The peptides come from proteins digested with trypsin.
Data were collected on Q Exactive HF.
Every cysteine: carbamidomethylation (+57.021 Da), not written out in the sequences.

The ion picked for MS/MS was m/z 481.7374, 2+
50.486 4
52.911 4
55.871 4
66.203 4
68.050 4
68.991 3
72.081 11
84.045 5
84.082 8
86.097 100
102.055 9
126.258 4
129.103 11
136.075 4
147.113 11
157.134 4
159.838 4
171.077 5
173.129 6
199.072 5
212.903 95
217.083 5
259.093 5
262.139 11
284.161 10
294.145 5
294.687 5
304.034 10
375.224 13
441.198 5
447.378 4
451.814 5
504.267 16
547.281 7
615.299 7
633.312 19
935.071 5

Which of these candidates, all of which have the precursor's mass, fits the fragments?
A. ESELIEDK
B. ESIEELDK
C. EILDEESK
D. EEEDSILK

ESIEELDK, candidate B. b and y ions that find a matching peak: 4 for A, 6 for B, 1 for C and 2 for D.

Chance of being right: 99%
Ion assignments: 147.113: y1, 262.139: y2, 375.224: y3, 504.267: y4, 633.312: y5, 217.083: b2, 129.103: y1-H2O, 615.299: y5-H2O, 199.072: b2-H2O, 441.198: b4-H2O, 102.055: a1, 259.093: int(EE), 84.045: immonium E-H2O, 84.082: immonium K-NH3, 86.097: immonium L/I